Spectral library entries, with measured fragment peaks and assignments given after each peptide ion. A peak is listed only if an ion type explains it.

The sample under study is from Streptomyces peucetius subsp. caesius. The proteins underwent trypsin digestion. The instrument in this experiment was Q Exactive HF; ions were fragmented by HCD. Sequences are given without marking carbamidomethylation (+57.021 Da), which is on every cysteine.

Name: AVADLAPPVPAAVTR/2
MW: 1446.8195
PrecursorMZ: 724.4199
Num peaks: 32
141.10 2 int(AP-CO)
143.12 12 a2
157.13 2 int(LA-CO)
169.10 3 int(AP)
169.13 6 int(PV-CO)
171.11 15 b2
175.12 7 y1
185.13 5 int(LA)
197.13 8 int(PV)
201.12 4 int(VT)
229.12 3 int(DL)
242.15 7 b3
268.17 2 int(VPA)
286.14 6 int(VAD)
294.18 5 int(PPV)
300.16 13 int(ADL)
343.20 3 int(AAVT)
357.18 8 b4
371.19 13 int(ADLA)
397.21 2 int(DLAP)
399.22 2 int(VADL)
454.27 25 y9^2
470.26 6 b5
541.30 3 b6
597.33 2 y6-NH3
614.36 16 y6
810.49 12 y8
890.51 5 y9-NH3
907.54 100 y9
978.57 18 y10
1091.66 3 y11
1206.68 2 y12
Est. probability: 99%

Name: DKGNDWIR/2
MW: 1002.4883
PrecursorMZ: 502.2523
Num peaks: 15
84.08 59 imm. K-NH3
86.10 83 imm. L/I
112.09 14 imm. R-NH3
158.09 18 y1-NH3
175.12 100 y1
226.12 29 b2-H2O
244.13 9 b2
288.20 58 y2
436.23 13 y7-NH3^2
444.74 13 y7^2
474.29 24 y3
493.74 8 prec-NH3^2
703.35 10 y5
743.35 9 y6-NH3
760.37 67 y6
Est. probability: 99%

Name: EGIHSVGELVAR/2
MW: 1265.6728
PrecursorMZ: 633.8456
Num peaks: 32
110.07 100 imm. H
112.09 3 imm. R-NH3
158.09 6 y1-NH3
169.06 4 b2-H2O
175.12 32 y1
187.07 9 b2
207.09 3 int(HS-H2O)
223.16 3 int(IH-CO)
225.10 15 int(HS)
229.13 4 y2-NH3
246.16 6 y2
251.15 5 int(IH)
300.16 4 b3
345.22 5 y3
409.22 9 a4
419.20 14 b4-H2O
437.22 13 b4
458.31 13 y4
475.27 26 y9-H2O^2
484.27 41 y9^2
506.24 13 b5-H2O
524.25 6 b5
605.30 6 b6-H2O
623.31 4 b6
624.84 33 prec-H2O^2
644.37 45 y6
743.44 39 y7
791.37 3 b8-H2O
812.46 5 y8-H2O
830.47 92 y8
922.46 3 b9
967.53 17 y9
Est. probability: 99%

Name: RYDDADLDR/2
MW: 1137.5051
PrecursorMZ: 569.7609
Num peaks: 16
86.10 17 imm. L/I
112.09 16 imm. R-NH3
157.11 8 y1-H2O
158.09 10 y1-NH3
175.12 100 y1
273.12 12 y2-NH3
300.16 7 int(ADL)
403.23 36 y3
435.20 17 b3
550.23 21 b4
561.24 26 prec-NH3^2
589.29 18 y5
704.31 8 y6
719.27 10 b6-NH3
736.29 44 b6
849.37 7 b7
Est. probability: 99%

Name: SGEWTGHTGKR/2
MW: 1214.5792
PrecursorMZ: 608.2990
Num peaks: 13
102.06 28 imm. E
145.06 41 b2
159.09 100 imm. W
175.12 54 y1
274.10 18 b3
360.24 21 y3
461.28 43 y4
463.24 19 y8-NH3^2
471.75 20 y8^2
598.34 29 y5
655.36 90 y6
756.41 84 y7
942.49 17 y8
Est. probability: 99%

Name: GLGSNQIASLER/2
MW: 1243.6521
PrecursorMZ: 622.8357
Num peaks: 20
86.10 61 imm. L/I
101.07 9 imm. Q
143.12 66 a2
145.06 8 int(GS)
171.11 32 b2
173.13 9 int(SL-CO)
175.12 35 y1
201.12 13 int(SL)
258.15 10 int(LGS)
304.16 9 y2
417.24 8 y3
504.28 29 y4
540.24 10 b6-NH3
575.32 100 y5
688.40 55 y6
799.43 9 y7-NH3
816.46 25 y7
930.50 23 y8
1017.53 13 y9
1074.55 28 y10
Est. probability: 99%